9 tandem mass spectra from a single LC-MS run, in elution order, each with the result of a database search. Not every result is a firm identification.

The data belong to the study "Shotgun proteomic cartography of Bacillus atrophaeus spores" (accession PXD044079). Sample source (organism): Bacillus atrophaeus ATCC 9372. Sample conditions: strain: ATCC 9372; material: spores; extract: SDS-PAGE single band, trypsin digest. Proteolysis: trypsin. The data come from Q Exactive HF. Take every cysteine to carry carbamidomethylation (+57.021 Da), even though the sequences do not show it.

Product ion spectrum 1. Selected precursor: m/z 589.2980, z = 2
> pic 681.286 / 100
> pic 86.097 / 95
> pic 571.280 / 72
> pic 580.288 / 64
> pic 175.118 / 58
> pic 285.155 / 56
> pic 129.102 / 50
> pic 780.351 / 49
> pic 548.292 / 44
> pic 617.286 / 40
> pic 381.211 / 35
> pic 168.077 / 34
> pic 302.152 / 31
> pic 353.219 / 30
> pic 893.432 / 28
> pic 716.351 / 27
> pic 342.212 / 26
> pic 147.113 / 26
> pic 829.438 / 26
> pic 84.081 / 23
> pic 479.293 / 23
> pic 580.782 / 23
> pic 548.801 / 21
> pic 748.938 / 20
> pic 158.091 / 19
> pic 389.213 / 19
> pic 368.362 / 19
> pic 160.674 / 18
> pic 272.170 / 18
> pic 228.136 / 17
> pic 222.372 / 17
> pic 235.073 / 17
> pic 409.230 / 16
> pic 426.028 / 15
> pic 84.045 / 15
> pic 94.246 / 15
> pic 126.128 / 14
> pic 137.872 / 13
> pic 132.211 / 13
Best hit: QGVLVSM[Oxidation]ENGK
Confidence in the match: very likely, 90%
Lower-ranked matches: none close
Labelled peaks:
> pic 681.286 / 100 [y6]
> pic 86.097 / 95 [imm L/I]
> pic 571.280 / 72 [?]
> pic 580.288 / 64 [prec-H2O²⁺]
> pic 175.118 / 58 [?]
> pic 285.155 / 56 [b3]
> pic 129.102 / 50 [y1-H2O]
> pic 780.351 / 49 [y7]
> pic 548.292 / 44 [?]
> pic 617.286 / 40 [y6-CH4SO]
> pic 381.211 / 35 [b4-NH3]
> pic 168.077 / 34 [b2-H2O]
> pic 302.152 / 31 [?]
> pic 353.219 / 30 [?]
> pic 893.432 / 28 [y8]
> pic 716.351 / 27 [y7-CH4SO]
> pic 342.212 / 26 [?]
> pic 147.113 / 26 [y1]
> pic 829.438 / 26 [y8-CH4SO]
> pic 84.081 / 23 [imm K-NH3]
> pic 479.293 / 23 [b5-H2O]
> pic 580.782 / 23 [prec-NH3²⁺]
> pic 548.801 / 21 [?]
> pic 748.938 / 20 [?]
> pic 158.091 / 19 [a2]
> pic 389.213 / 19 [?]
> pic 368.362 / 19 [?]
> pic 160.674 / 18 [?]
> pic 272.170 / 18 [?]
> pic 228.136 / 17 [?]
> pic 222.372 / 17 [?]
> pic 235.073 / 17 [int(SM[Oxidation])]
> pic 409.230 / 16 [?]
> pic 426.028 / 15 [?]
> pic 84.045 / 15 [imm E-H2O]
> pic 94.246 / 15 [?]
> pic 126.128 / 14 [?]
> pic 137.872 / 13 [?]
> pic 132.211 / 13 [?]

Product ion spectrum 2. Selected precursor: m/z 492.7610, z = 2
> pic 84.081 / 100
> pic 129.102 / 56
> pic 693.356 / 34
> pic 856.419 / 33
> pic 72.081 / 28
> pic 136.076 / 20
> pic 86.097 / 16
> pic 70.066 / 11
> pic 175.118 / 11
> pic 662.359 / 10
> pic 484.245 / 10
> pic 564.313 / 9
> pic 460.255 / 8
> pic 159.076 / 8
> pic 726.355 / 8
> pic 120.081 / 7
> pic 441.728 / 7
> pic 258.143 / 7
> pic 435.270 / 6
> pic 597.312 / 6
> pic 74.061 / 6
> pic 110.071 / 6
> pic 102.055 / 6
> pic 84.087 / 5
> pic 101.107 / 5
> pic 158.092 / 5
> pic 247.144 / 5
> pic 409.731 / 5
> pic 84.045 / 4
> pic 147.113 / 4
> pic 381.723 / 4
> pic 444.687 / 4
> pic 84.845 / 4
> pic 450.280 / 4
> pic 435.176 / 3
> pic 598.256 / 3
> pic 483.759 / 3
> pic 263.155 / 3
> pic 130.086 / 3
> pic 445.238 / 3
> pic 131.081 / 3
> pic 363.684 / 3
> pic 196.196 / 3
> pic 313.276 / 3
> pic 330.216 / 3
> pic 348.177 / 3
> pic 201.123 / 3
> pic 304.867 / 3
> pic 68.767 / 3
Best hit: KYEEFIR
Confidence in the match: near certain, 99%
Lower-ranked matches: none close
Labelled peaks:
> pic 84.081 / 100 [imm K-NH3]
> pic 129.102 / 56 [?]
> pic 693.356 / 34 [y5]
> pic 856.419 / 33 [y6]
> pic 72.081 / 28 [?]
> pic 136.076 / 20 [imm Y]
> pic 86.097 / 16 [imm L/I]
> pic 70.066 / 11 [?]
> pic 175.118 / 11 [y1]
> pic 662.359 / 10 [?]
> pic 484.245 / 10 [prec-NH3²⁺]
> pic 564.313 / 9 [y4]
> pic 460.255 / 8 [?]
> pic 159.076 / 8 [?]
> pic 726.355 / 8 [?]
> pic 120.081 / 7 [imm F]
> pic 441.728 / 7 [?]
> pic 258.143 / 7 [?]
> pic 435.270 / 6 [y3]
> pic 597.312 / 6 [?]
> pic 74.061 / 6 [?]
> pic 110.071 / 6 [?]
> pic 102.055 / 6 [imm E]
> pic 84.087 / 5 [?]
> pic 101.107 / 5 [a1]
> pic 158.092 / 5 [y1-NH3]
> pic 247.144 / 5 [?]
> pic 409.731 / 5 [?]
> pic 84.045 / 4 [imm E-H2O]
> pic 147.113 / 4 [?]
> pic 381.723 / 4 [?]
> pic 444.687 / 4 [?]
> pic 84.845 / 4 [?]
> pic 450.280 / 4 [?]
> pic 435.176 / 3 [?]
> pic 598.256 / 3 [?]
> pic 483.759 / 3 [prec-H2O²⁺]
> pic 263.155 / 3 [?]
> pic 130.086 / 3 [?]
> pic 445.238 / 3 [?]
> pic 131.081 / 3 [?]
> pic 363.684 / 3 [?]
> pic 196.196 / 3 [?]
> pic 313.276 / 3 [?]
> pic 330.216 / 3 [?]
> pic 348.177 / 3 [?]
> pic 201.123 / 3 [?]
> pic 304.867 / 3 [?]
> pic 68.767 / 3 [?]

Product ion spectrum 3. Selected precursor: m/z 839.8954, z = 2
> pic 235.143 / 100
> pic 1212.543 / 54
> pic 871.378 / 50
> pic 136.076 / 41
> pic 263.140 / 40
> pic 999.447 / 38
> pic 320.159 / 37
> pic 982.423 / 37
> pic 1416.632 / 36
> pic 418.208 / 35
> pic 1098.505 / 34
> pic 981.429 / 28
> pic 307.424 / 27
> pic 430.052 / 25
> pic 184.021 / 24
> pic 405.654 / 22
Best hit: YVGFNVQDETQNHK
Confidence in the match: very likely, 90%
Lower-ranked matches: none close
Labelled peaks:
> pic 235.143 / 100 [a2]
> pic 1212.543 / 54 [y10]
> pic 871.378 / 50 [y7]
> pic 136.076 / 41 [imm Y]
> pic 263.140 / 40 [b2]
> pic 999.447 / 38 [y8]
> pic 320.159 / 37 [b3]
> pic 982.423 / 37 [y8-NH3]
> pic 1416.632 / 36 [y12]
> pic 418.208 / 35 [?]
> pic 1098.505 / 34 [y9]
> pic 981.429 / 28 [y8-H2O]
> pic 307.424 / 27 [?]
> pic 430.052 / 25 [?]
> pic 184.021 / 24 [?]
> pic 405.654 / 22 [?]

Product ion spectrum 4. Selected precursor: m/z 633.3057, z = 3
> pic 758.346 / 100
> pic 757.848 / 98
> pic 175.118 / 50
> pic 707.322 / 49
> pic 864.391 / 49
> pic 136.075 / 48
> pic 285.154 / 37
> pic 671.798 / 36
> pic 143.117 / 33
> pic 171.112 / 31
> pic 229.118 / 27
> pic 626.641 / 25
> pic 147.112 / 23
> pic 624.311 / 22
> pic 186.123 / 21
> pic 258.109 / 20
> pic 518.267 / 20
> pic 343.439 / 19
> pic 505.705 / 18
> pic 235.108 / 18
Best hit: VANVTAFDDTFEAARDR
Confidence in the match: very likely, 90%
Lower-ranked matches: none close
Labelled peaks:
> pic 758.346 / 100 [y13²⁺ iso1]
> pic 757.848 / 98 [y13²⁺]
> pic 175.118 / 50 [y1]
> pic 707.322 / 49 [y12²⁺]
> pic 864.391 / 49 [y15²⁺]
> pic 136.075 / 48 [?]
> pic 285.154 / 37 [b3]
> pic 671.798 / 36 [y11²⁺]
> pic 143.117 / 33 [a2]
> pic 171.112 / 31 [b2]
> pic 229.118 / 27 [?]
> pic 626.641 / 25 [?]
> pic 147.112 / 23 [?]
> pic 624.311 / 22 [?]
> pic 186.123 / 21 [?]
> pic 258.109 / 20 [?]
> pic 518.267 / 20 [?]
> pic 343.439 / 19 [?]
> pic 505.705 / 18 [?]
> pic 235.108 / 18 [?]

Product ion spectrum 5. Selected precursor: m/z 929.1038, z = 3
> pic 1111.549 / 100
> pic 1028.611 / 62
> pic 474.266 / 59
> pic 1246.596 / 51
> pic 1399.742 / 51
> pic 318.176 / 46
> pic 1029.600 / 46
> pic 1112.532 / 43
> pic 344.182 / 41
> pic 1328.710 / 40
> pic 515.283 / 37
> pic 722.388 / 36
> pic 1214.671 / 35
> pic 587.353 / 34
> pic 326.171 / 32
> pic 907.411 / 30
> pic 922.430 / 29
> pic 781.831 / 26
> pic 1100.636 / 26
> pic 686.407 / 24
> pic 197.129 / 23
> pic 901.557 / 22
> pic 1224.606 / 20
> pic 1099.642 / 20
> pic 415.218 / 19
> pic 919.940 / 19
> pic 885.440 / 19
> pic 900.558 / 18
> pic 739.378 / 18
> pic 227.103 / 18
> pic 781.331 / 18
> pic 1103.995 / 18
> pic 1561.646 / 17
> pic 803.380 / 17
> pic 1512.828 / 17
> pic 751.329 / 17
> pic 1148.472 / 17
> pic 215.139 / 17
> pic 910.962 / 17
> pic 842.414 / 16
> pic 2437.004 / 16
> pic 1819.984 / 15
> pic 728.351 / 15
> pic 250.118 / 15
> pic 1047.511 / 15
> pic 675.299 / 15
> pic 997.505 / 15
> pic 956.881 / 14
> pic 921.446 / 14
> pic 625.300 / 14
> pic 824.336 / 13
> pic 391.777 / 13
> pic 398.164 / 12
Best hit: NYKDHAIEMGSEADIPEYPMVFTK
Confidence in the match: toss-up, 60%
Lower-ranked matches: none close
Labelled peaks:
> pic 1111.549 / 100 [y9]
> pic 1028.611 / 62 [?]
> pic 474.266 / 59 [?]
> pic 1246.596 / 51 [?]
> pic 1399.742 / 51 [?]
> pic 318.176 / 46 [?]
> pic 1029.600 / 46 [?]
> pic 1112.532 / 43 [?]
> pic 344.182 / 41 [?]
> pic 1328.710 / 40 [?]
> pic 515.283 / 37 [?]
> pic 722.388 / 36 [y6]
> pic 1214.671 / 35 [?]
> pic 587.353 / 34 [?]
> pic 326.171 / 32 [?]
> pic 907.411 / 30 [?]
> pic 922.430 / 29 [?]
> pic 781.831 / 26 [b14²⁺ iso1]
> pic 1100.636 / 26 [?]
> pic 686.407 / 24 [?]
> pic 197.129 / 23 [?]
> pic 901.557 / 22 [?]
> pic 1224.606 / 20 [?]
> pic 1099.642 / 20 [?]
> pic 415.218 / 19 [?]
> pic 919.940 / 19 [?]
> pic 885.440 / 19 [?]
> pic 900.558 / 18 [?]
> pic 739.378 / 18 [?]
> pic 227.103 / 18 [?]
> pic 781.331 / 18 [b14²⁺]
> pic 1103.995 / 18 [?]
> pic 1561.646 / 17 [b14]
> pic 803.380 / 17 [?]
> pic 1512.828 / 17 [?]
> pic 751.329 / 17 [?]
> pic 1148.472 / 17 [?]
> pic 215.139 / 17 [?]
> pic 910.962 / 17 [?]
> pic 842.414 / 16 [b7]
> pic 2437.004 / 16 [?]
> pic 1819.984 / 15 [?]
> pic 728.351 / 15 [?]
> pic 250.118 / 15 [a2]
> pic 1047.511 / 15 [?]
> pic 675.299 / 15 [?]
> pic 997.505 / 15 [?]
> pic 956.881 / 14 [?]
> pic 921.446 / 14 [?]
> pic 625.300 / 14 [?]
> pic 824.336 / 13 [?]
> pic 391.777 / 13 [?]
> pic 398.164 / 12 [?]
Apparently also in the isolation window: ITEIANNAGATIVIGVGGGK/2 at m/z 928.02, with b2 215.139, y4 318.176, b3 344.182, y6 474.266, y7 587.353, y12 1028.611, y13 1099.642

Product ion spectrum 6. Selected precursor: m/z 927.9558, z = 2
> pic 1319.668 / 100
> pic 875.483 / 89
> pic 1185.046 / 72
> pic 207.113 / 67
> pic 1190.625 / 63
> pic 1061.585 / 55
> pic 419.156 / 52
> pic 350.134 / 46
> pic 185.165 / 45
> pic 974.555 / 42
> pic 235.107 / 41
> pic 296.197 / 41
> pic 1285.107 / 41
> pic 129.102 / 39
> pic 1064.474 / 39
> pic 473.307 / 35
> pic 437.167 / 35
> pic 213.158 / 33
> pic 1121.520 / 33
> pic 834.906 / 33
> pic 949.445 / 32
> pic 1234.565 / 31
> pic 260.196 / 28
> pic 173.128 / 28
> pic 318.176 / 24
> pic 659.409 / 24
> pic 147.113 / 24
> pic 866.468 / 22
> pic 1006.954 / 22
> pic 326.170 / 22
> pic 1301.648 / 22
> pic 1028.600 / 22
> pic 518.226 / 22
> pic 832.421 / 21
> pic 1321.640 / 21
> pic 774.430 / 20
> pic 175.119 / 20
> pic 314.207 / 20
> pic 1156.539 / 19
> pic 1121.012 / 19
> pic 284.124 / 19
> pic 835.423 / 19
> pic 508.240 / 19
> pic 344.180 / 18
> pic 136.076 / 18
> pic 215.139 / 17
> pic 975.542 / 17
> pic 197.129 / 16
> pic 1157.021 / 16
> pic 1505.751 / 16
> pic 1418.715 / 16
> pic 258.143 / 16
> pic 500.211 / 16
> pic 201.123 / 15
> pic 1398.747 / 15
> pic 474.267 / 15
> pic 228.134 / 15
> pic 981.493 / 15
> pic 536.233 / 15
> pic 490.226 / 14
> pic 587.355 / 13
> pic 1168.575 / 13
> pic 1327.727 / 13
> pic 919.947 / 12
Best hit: SFDSVEESVTDSVNVIK
Confidence in the match: near certain, 99%
Lower-ranked matches: none close
Labelled peaks:
> pic 1319.668 / 100 [y12]
> pic 875.483 / 89 [y8]
> pic 1185.046 / 72 [?]
> pic 207.113 / 67 [a2]
> pic 1190.625 / 63 [y11]
> pic 1061.585 / 55 [y10]
> pic 419.156 / 52 [b4-H2O]
> pic 350.134 / 46 [b3]
> pic 185.165 / 45 [int(VI-CO)]
> pic 974.555 / 42 [y9]
> pic 235.107 / 41 [b2]
> pic 296.197 / 41 [?]
> pic 1285.107 / 41 [?]
> pic 129.102 / 39 [y1-H2O]
> pic 1064.474 / 39 [?]
> pic 473.307 / 35 [y4]
> pic 437.167 / 35 [b4]
> pic 213.158 / 33 [int(VI)]
> pic 1121.520 / 33 [?]
> pic 834.906 / 33 [?]
> pic 949.445 / 32 [?]
> pic 1234.565 / 31 [?]
> pic 260.196 / 28 [y2]
> pic 173.128 / 28 [int(VT-CO)]
> pic 318.176 / 24 [?]
> pic 659.409 / 24 [y6]
> pic 147.113 / 24 [y1]
> pic 866.468 / 22 [?]
> pic 1006.954 / 22 [?]
> pic 326.170 / 22 [?]
> pic 1301.648 / 22 [y12-H2O]
> pic 1028.600 / 22 [?]
> pic 518.226 / 22 [b5-H2O]
> pic 832.421 / 21 [?]
> pic 1321.640 / 21 [?]
> pic 774.430 / 20 [y7]
> pic 175.119 / 20 [?]
> pic 314.207 / 20 [?]
> pic 1156.539 / 19 [?]
> pic 1121.012 / 19 [?]
> pic 284.124 / 19 [?]
> pic 835.423 / 19 [?]
> pic 508.240 / 19 [a5]
> pic 344.180 / 18 [?]
> pic 136.076 / 18 [?]
> pic 215.139 / 17 [?]
> pic 975.542 / 17 [?]
> pic 197.129 / 16 [?]
> pic 1157.021 / 16 [?]
> pic 1505.751 / 16 [?]
> pic 1418.715 / 16 [?]
> pic 258.143 / 16 [?]
> pic 500.211 / 16 [?]
> pic 201.123 / 15 [int(VT)]
> pic 1398.747 / 15 [?]
> pic 474.267 / 15 [?]
> pic 228.134 / 15 [?]
> pic 981.493 / 15 [?]
> pic 536.233 / 15 [b5]
> pic 490.226 / 14 [?]
> pic 587.355 / 13 [?]
> pic 1168.575 / 13 [?]
> pic 1327.727 / 13 [?]
> pic 919.947 / 12 [?]

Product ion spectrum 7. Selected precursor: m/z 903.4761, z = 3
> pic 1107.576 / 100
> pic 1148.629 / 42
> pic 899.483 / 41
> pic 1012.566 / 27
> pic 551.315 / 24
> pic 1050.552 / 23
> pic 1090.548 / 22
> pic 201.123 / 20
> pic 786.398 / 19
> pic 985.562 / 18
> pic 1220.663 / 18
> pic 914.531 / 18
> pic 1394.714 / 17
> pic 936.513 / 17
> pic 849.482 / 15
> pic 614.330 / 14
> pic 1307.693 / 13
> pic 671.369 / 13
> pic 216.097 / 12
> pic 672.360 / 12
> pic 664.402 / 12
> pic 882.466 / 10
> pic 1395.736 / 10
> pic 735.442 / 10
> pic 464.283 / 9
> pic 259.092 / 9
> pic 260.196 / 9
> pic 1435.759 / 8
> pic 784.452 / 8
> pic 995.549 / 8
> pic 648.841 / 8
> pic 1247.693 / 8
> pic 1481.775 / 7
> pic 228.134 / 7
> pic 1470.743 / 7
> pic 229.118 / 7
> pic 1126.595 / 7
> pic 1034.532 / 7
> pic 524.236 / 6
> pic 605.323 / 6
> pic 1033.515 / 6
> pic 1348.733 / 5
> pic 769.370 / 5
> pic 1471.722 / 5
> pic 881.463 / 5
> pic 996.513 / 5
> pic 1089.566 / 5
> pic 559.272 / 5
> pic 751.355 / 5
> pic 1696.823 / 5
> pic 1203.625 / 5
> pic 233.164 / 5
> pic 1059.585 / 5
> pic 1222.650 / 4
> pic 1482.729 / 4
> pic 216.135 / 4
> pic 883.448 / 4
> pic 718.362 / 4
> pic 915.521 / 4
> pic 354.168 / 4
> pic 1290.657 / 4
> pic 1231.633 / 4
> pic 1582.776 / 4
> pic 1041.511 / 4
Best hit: DISKDLNIINTSSSIGNSNALSGFLK
Confidence in the match: near certain, 99%
Lower-ranked matches: none close
Labelled peaks:
> pic 1107.576 / 100 [y11]
> pic 1148.629 / 42 [?]
> pic 899.483 / 41 [b8]
> pic 1012.566 / 27 [b9]
> pic 551.315 / 24 [y5]
> pic 1050.552 / 23 [y10]
> pic 1090.548 / 22 [y11-NH3]
> pic 201.123 / 20 [a2]
> pic 786.398 / 19 [b7]
> pic 985.562 / 18 [?]
> pic 1220.663 / 18 [y12]
> pic 914.531 / 18 [?]
> pic 1394.714 / 17 [y14]
> pic 936.513 / 17 [y9]
> pic 849.482 / 15 [y8]
> pic 614.330 / 14 [b11²⁺]
> pic 1307.693 / 13 [y13]
> pic 671.369 / 13 [?]
> pic 216.097 / 12 [int(NT)]
> pic 672.360 / 12 [b6]
> pic 664.402 / 12 [y6]
> pic 882.466 / 10 [b8-NH3]
> pic 1395.736 / 10 [?]
> pic 735.442 / 10 [y7]
> pic 464.283 / 9 [y4]
> pic 259.092 / 9 [?]
> pic 260.196 / 9 [y2]
> pic 1435.759 / 8 [?]
> pic 784.452 / 8 [?]
> pic 995.549 / 8 [b9-NH3]
> pic 648.841 / 8 [b12-H2O²⁺]
> pic 1247.693 / 8 [?]
> pic 1481.775 / 7 [?]
> pic 228.134 / 7 [int(LN)]
> pic 1470.743 / 7 [b14-H2O]
> pic 229.118 / 7 [b2]
> pic 1126.595 / 7 [b10]
> pic 1034.532 / 7 [?]
> pic 524.236 / 6 [?]
> pic 605.323 / 6 [b11-H2O²⁺]
> pic 1033.515 / 6 [?]
> pic 1348.733 / 5 [?]
> pic 769.370 / 5 [b7-NH3]
> pic 1471.722 / 5 [b14-NH3]
> pic 881.463 / 5 [b8-H2O]
> pic 996.513 / 5 [?]
> pic 1089.566 / 5 [y11-H2O]
> pic 559.272 / 5 [b5]
> pic 751.355 / 5 [?]
> pic 1696.823 / 5 [?]
> pic 1203.625 / 5 [y12-NH3]
> pic 233.164 / 5 [?]
> pic 1059.585 / 5 [?]
> pic 1222.650 / 4 [?]
> pic 1482.729 / 4 [?]
> pic 216.135 / 4 [int(SK)]
> pic 883.448 / 4 [?]
> pic 718.362 / 4 [?]
> pic 915.521 / 4 [?]
> pic 354.168 / 4 [?]
> pic 1290.657 / 4 [y13-NH3]
> pic 1231.633 / 4 [y24-H2O²⁺]
> pic 1582.776 / 4 [?]
> pic 1041.511 / 4 [?]

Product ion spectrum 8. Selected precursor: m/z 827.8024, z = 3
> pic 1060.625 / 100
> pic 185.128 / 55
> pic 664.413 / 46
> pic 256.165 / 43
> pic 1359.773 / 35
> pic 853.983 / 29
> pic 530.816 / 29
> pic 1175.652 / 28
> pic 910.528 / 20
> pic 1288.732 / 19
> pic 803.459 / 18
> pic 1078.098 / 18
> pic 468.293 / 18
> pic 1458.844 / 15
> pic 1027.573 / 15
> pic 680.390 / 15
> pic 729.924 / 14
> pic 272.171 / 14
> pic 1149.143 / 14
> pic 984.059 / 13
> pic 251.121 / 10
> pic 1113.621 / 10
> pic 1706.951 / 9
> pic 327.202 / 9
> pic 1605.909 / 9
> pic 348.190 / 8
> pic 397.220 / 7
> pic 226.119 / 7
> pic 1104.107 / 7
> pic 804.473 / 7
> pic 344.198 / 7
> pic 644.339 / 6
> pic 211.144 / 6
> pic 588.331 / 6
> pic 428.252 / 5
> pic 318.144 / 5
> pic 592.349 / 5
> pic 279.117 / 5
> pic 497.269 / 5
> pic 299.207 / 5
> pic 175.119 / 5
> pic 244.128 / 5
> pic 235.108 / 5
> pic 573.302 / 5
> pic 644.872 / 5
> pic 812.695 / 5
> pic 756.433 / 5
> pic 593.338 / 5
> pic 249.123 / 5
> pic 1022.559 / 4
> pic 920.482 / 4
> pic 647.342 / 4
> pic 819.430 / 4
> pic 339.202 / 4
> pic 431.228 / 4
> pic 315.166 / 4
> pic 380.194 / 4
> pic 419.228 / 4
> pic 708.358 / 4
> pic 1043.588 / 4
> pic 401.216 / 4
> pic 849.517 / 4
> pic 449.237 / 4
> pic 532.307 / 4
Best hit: ALAATSFLTFVALDPNGKPVPVPR
Confidence in the match: near certain, 99%
Lower-ranked matches: none close
Labelled peaks:
> pic 1060.625 / 100 [y10]
> pic 185.128 / 55 [b2]
> pic 664.413 / 46 [y6]
> pic 256.165 / 43 [b3]
> pic 1359.773 / 35 [y13]
> pic 853.983 / 29 [y16²⁺]
> pic 530.816 / 29 [y10²⁺]
> pic 1175.652 / 28 [y11]
> pic 910.528 / 20 [y17²⁺]
> pic 1288.732 / 19 [y12]
> pic 803.459 / 18 [y15²⁺]
> pic 1078.098 / 18 [y20²⁺]
> pic 468.293 / 18 [y4]
> pic 1458.844 / 15 [y14]
> pic 1027.573 / 15 [y19²⁺]
> pic 680.390 / 15 [y13²⁺]
> pic 729.924 / 14 [y14²⁺]
> pic 272.171 / 14 [y2]
> pic 1149.143 / 14 [y22²⁺]
> pic 984.059 / 13 [y18²⁺]
> pic 251.121 / 10 [?]
> pic 1113.621 / 10 [y21²⁺]
> pic 1706.951 / 9 [y16]
> pic 327.202 / 9 [b4]
> pic 1605.909 / 9 [y15]
> pic 348.190 / 8 [int(SFL)]
> pic 397.220 / 7 [int(PNGK)]
> pic 226.119 / 7 [int(AAT-H2O)]
> pic 1104.107 / 7 [?]
> pic 804.473 / 7 [?]
> pic 344.198 / 7 [?]
> pic 644.339 / 6 [b7-H2O]
> pic 211.144 / 6 [?]
> pic 588.331 / 6 [y11²⁺]
> pic 428.252 / 5 [b5]
> pic 318.144 / 5 [?]
> pic 592.349 / 5 [?]
> pic 279.117 / 5 [?]
> pic 497.269 / 5 [b6-H2O]
> pic 299.207 / 5 [a4]
> pic 175.119 / 5 [y1]
> pic 244.128 / 5 [int(AAT)]
> pic 235.108 / 5 [int(SF)]
> pic 573.302 / 5 [?]
> pic 644.872 / 5 [y12²⁺]
> pic 812.695 / 5 [?]
> pic 756.433 / 5 [?]
> pic 593.338 / 5 [int(PNGKPV)]
> pic 249.123 / 5 [int(TF)]
> pic 1022.559 / 4 [?]
> pic 920.482 / 4 [?]
> pic 647.342 / 4 [?]
> pic 819.430 / 4 [?]
> pic 339.202 / 4 [?]
> pic 431.228 / 4 [?]
> pic 315.166 / 4 [?]
> pic 380.194 / 4 [?]
> pic 419.228 / 4 [int(TFVA)]
> pic 708.358 / 4 [?]
> pic 1043.588 / 4 [?]
> pic 401.216 / 4 [?]
> pic 849.517 / 4 [?]
> pic 449.237 / 4 [int(TSFL)]
> pic 532.307 / 4 [?]

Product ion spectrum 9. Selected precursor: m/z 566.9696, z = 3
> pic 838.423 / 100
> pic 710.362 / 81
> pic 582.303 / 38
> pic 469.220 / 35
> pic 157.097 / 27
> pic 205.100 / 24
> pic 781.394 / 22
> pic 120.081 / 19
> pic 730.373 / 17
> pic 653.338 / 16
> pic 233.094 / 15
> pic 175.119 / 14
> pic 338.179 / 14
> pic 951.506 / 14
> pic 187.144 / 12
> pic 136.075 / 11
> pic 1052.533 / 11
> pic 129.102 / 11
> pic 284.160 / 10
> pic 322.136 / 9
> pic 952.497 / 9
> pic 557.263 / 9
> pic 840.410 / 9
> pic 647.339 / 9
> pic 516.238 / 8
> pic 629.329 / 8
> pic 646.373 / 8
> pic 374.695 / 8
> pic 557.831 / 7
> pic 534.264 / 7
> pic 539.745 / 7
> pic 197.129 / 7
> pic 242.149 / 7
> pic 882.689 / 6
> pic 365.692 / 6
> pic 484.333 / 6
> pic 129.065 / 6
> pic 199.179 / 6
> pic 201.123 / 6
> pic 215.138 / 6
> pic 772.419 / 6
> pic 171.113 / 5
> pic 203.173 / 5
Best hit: TMTSLLTLGAGALMYR
Confidence in the match: near certain, 99%
Lower-ranked matches: none close
Labelled peaks:
> pic 838.423 / 100 [y8]
> pic 710.362 / 81 [y6]
> pic 582.303 / 38 [y4]
> pic 469.220 / 35 [y3]
> pic 157.097 / 27 [?]
> pic 205.100 / 24 [a2]
> pic 781.394 / 22 [y7]
> pic 120.081 / 19 [?]
> pic 730.373 / 17 [b7-H2O]
> pic 653.338 / 16 [y5]
> pic 233.094 / 15 [b2]
> pic 175.119 / 14 [y1]
> pic 338.179 / 14 [y2]
> pic 951.506 / 14 [y9]
> pic 187.144 / 12 [int(LT-CO)]
> pic 136.075 / 11 [imm Y]
> pic 1052.533 / 11 [?]
> pic 129.102 / 11 [?]
> pic 284.160 / 10 [?]
> pic 322.136 / 9 [?]
> pic 952.497 / 9 [?]
> pic 557.263 / 9 [?]
> pic 840.410 / 9 [?]
> pic 647.339 / 9 [b6]
> pic 516.238 / 8 [b5-H2O]
> pic 629.329 / 8 [b6-H2O]
> pic 646.373 / 8 [?]
> pic 374.695 / 8 [?]
> pic 557.831 / 7 [?]
> pic 534.264 / 7 [b5]
> pic 539.745 / 7 [?]
> pic 197.129 / 7 [int(LT-H2O)]
> pic 242.149 / 7 [int(LGA)]
> pic 882.689 / 6 [?]
> pic 365.692 / 6 [?]
> pic 484.333 / 6 [?]
> pic 129.065 / 6 [int(GA)]
> pic 199.179 / 6 [?]
> pic 201.123 / 6 [int(SL)]
> pic 215.138 / 6 [int(LT)]
> pic 772.419 / 6 [?]
> pic 171.113 / 5 [int(LG)]
> pic 203.173 / 5 [?]